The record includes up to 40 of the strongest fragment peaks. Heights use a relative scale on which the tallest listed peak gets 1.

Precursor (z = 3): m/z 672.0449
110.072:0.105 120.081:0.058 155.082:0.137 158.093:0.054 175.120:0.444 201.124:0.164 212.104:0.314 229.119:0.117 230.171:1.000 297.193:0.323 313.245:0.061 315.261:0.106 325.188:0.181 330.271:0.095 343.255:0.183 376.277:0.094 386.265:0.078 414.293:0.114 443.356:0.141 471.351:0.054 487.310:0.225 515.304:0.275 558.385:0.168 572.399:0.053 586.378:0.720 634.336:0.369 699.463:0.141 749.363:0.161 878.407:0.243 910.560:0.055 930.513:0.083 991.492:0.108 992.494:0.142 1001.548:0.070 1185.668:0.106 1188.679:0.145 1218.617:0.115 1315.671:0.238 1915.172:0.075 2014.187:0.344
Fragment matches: 175.120 [y1], 634.336 [y5], 749.363 [y6], 878.407 [y7], 991.492 [y8], 1218.617 [y11], 1315.671 [y12], 229.119 [b2], 586.378 [b3], 699.463 [b4], 910.560 [b7], 158.093 [y1-NH3], 201.124 [a2], 558.385 [a3], 155.082 [internal PG], 212.104 [internal PGG], 325.188 [internal IPGG], 443.356 [internal K(tmt)I-CO], 471.351 [internal K(tmt)I], 487.310 [internal EK(tmt)], 230.171 [cleaved tag]
Suggested sequence: VEK(tmt)IPGGIIEDSC(cam)VLR - 99%
Mods: a TMT 6/10/11-plex tag on K3 and carbamidomethylation on C13; Formula: C85[13C]4H153N22[15N]O27S; Monoisotopic mass: 2013.1132 Da; Precursor error: -0.1 ppm; Species: Homo sapiens; Neutral mass: 2013.113 Da; Order taken from the database: V1-E2, S12-L15

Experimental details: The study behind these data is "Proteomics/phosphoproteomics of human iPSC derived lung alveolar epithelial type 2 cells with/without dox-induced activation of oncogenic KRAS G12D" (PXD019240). Species of origin: Homo sapiens. Conditions of this sample: strain: iPSC line with NKX2-1 GFP and SFTPC tdTomato reporters; material: iPSC-derived alveolar epithelial type 2 cells; genotype: doxycycline-inducible KRAS G12D in AAVS1; extract: whole proteome; tmt mix: doxycycline vs vehicle. Peptides were generated by digestion with trypsin. Instrument: Q Exactive HF-X. The software merged each recognised isotope cluster into one peak at charge 1.